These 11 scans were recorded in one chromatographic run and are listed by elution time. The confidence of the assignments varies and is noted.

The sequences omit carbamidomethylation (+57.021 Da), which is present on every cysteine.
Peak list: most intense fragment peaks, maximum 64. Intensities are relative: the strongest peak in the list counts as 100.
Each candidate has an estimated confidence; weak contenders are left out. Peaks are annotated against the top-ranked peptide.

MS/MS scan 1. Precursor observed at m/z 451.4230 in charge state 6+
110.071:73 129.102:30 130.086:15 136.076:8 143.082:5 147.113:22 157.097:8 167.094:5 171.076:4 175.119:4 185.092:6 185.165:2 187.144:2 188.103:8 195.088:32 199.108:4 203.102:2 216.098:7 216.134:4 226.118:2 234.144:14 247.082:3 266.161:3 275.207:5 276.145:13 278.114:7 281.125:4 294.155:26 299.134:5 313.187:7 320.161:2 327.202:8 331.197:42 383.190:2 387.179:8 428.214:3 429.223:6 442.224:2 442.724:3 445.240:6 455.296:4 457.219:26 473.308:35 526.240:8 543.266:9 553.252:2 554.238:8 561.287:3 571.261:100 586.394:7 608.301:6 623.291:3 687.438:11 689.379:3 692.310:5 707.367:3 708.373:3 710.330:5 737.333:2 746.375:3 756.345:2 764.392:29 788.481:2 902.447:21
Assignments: none
Candidates, best first: not identified

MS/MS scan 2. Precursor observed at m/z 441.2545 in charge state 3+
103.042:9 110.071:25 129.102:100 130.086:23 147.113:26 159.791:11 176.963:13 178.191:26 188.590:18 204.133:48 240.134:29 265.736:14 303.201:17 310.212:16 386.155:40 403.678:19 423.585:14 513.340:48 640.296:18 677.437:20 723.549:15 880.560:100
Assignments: none
Candidates, best first: unassigned

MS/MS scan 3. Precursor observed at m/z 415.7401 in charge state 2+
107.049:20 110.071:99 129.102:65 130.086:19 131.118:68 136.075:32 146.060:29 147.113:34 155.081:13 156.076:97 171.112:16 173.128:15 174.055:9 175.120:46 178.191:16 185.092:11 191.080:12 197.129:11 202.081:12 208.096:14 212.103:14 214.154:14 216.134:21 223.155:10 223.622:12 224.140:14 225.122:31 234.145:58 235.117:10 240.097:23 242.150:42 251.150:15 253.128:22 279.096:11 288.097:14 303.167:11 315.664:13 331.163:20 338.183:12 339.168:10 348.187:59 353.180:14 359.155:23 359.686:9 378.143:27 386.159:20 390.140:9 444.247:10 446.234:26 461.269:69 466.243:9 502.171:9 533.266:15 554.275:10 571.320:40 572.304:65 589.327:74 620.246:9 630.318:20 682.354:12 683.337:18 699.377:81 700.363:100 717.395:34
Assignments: 147.113 y1+ +K | 234.145 y2+ +S | 348.187 y3+ +N | 461.269 y4+ +L | 589.327 y5+ +Q | 717.395 y6+ +Q | 242.150 b2+ +IQ | 129.102 y1-H2O+ | 130.086 y1-NH3+ | 216.134 y2-H2O+ | 331.163 y3-NH3+ | 444.247 y4-NH3+ | 571.320 y5-H2O+ | 572.304 y5-NH3+ | 699.377 y6-H2O+ | 700.363 y6-NH3+ | 224.140 b2-H2O+ | 225.122 b2-NH3+ | 353.180 b3-NH3+ | 214.154 a2+ | 202.081 int. NS
Candidates, best first: {"IQQLNSK": "95%"}
Mass error: -0.1 ppm
Matched intensity: 49%
Bonds covered: 6 of 6

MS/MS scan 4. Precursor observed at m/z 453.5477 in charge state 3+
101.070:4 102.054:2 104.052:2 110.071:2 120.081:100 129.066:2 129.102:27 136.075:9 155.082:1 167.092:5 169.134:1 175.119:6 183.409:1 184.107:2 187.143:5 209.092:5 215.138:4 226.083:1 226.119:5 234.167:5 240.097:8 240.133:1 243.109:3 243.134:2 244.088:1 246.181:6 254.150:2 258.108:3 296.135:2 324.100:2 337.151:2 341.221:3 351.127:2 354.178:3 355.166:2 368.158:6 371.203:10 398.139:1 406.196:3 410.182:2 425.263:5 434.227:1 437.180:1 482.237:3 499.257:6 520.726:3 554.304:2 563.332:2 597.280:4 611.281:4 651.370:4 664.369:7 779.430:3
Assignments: none
Candidates, best first: no reliable match

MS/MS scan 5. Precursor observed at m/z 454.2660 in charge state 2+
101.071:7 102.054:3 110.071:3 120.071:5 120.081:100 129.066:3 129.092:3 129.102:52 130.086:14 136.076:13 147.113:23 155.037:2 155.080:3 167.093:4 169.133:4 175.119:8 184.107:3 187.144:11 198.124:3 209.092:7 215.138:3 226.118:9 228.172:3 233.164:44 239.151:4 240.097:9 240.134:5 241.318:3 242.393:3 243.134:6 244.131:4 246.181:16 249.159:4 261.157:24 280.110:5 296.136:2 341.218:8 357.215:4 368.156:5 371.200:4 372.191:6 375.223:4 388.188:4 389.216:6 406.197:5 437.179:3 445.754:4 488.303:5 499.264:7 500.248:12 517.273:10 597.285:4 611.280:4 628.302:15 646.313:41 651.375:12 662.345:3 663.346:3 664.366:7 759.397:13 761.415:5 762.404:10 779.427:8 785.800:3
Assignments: 147.113 y1+ +K | 246.181 y2+ +V | 375.223 y3+ +E | 488.303 y4+ +L | 651.375 y5+ +Y | 779.427 y6+ +Q | 662.345 b5+ | 761.415 b6+ +V | 129.102 y1-H2O+ | 130.086 y1-NH3+ | 228.172 y2-H2O+ | 357.215 y3-H2O+ | 762.404 y6-NH3+ | 239.151 b2-H2O+ | 240.134 b2-NH3+ | 445.754 parent-NH3++ | 388.188 int. YLE-H2O | 406.197 int. YLE | 101.071 Imm-Q | 102.054 Imm-E | 136.076 Imm-Y
Candidates, best first: {"KQYLEVK": "99%"}
Mass error: -0.0 ppm
Matched intensity: 32%
Bonds covered: 6 of 6

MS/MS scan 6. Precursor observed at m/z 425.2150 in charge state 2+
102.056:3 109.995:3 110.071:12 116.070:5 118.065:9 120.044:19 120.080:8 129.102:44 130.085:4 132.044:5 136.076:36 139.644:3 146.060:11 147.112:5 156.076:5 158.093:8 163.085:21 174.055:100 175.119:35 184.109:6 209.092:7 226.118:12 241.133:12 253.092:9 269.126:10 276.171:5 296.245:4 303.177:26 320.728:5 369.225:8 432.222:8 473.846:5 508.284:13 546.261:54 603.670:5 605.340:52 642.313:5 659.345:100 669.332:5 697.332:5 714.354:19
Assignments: none
Candidates, best first: none found

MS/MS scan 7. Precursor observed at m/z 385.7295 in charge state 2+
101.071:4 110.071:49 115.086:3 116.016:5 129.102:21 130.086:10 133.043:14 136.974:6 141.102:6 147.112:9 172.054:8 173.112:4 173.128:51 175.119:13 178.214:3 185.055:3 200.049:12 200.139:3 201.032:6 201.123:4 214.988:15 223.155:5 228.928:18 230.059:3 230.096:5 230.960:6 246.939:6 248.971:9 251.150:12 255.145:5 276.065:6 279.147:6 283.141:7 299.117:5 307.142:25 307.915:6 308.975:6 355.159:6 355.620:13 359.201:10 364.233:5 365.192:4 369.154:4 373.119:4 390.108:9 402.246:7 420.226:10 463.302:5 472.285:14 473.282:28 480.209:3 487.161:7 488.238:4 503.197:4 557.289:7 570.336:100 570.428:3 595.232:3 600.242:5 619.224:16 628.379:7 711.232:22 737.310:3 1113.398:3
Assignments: 175.119 y1+ +R | 402.246 y3+ +NI | 473.282 y4+ +A | 570.336 y5+ +P | 201.123 b2+ +TV | 173.128 a2+ | 283.141 int. PAN
Candidates, best first: {"TVPANIR": "35%", "another sequence or form": "65%"}

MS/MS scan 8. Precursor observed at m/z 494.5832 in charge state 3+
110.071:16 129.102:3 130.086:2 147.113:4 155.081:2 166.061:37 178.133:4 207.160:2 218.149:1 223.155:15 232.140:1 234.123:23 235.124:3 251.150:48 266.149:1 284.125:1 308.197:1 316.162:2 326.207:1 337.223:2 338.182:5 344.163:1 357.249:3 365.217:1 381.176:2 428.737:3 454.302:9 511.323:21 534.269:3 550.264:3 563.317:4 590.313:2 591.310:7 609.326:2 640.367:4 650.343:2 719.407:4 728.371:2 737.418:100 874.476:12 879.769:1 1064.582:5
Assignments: 338.182 y2+ +YR | 1064.582 y9+ | 590.313 y10++ +D
Candidates, best first: {"NSTDSRPVSVTYR": "50%", "another sequence or form": "50%"}

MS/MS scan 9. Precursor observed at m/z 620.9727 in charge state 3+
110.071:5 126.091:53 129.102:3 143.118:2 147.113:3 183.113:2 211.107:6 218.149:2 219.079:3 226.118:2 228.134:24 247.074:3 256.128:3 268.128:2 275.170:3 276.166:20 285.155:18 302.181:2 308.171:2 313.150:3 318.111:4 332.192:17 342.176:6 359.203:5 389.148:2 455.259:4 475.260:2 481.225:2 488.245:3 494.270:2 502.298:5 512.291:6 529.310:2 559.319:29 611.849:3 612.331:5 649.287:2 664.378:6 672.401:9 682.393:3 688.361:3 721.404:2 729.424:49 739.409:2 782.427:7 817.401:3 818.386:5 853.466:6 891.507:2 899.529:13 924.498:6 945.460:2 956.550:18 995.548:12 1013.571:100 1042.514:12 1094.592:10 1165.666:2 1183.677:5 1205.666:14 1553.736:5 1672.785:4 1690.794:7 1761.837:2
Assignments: 276.166 y2+ +TR | 488.245 y4+ +PD | 688.361 y6+ +SL | 817.401 y7+ +E | 945.460 y8+ +Q | 1042.514 y9+ +P | 1553.736 y13+ | 1690.794 y14+ +H | 1761.837 y15+ +A | 308.171 b3+ +VAH | 1672.785 y14-H2O+ | 143.118 a2+ | 110.071 Imm-H
Candidates, best first: {"VAHTCLHPQESLPDTR": "90%"}
Mass error: +0.8 ppm
Matched intensity: 13%
Bonds covered: 9 of 15

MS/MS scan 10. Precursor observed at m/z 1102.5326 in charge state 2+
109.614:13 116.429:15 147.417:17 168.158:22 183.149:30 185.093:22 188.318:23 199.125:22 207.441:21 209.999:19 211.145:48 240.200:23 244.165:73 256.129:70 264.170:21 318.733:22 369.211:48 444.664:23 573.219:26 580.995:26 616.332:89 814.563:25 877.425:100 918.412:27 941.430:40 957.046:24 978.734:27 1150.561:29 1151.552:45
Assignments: 244.165 y2+ +PK | 616.332 y6+ | 877.425 y9+ +SSS | 1150.561 y12+ +SSV | 211.145 b2+ +LP | 369.211 b4+ +AS | 941.430 b10+ | 264.170 b3-H2O+ | 183.149 a2+ | 185.093 int. SP | 256.129 int. PAS | 573.219 int. PSGSED
Candidates, best first: {"LPASPSGSEDLSSVSSSPTSSPK": "90%"}
Mass error: +0.7 ppm
Matched intensity: 60%
Bonds covered: 7 of 22

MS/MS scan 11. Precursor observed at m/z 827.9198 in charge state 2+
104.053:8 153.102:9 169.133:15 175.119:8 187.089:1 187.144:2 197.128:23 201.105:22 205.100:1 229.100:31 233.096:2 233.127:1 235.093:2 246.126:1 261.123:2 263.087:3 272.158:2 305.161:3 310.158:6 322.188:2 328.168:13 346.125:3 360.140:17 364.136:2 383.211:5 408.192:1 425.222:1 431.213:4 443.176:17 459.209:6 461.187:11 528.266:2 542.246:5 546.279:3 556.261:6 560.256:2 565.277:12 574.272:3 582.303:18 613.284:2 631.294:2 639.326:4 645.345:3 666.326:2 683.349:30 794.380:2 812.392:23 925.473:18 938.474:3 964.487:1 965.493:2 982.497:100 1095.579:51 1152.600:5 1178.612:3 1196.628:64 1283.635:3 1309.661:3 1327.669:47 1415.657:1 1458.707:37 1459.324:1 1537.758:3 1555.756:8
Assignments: none
Candidates, best first: not identified

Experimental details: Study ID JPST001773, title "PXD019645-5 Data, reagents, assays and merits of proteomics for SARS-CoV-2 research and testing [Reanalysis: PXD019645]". Deep-scale proteomes of cell line models used in SARS-CoV-2 research (Calu-3, Caco-2, ACE2-transfected A549, Vero E6) and proteome changes upon viral infection of Vero E6 cells, reanalysed here. Cell lysate digested and fractionated offline (about 48 fractions); fractions analysed by LC-MS/MS on an Orbitrap Fusion Lumos, processed with MaxQuant. The proteins had been digested by trypsin. The peptides were measured on Orbitrap Fusion Lumos.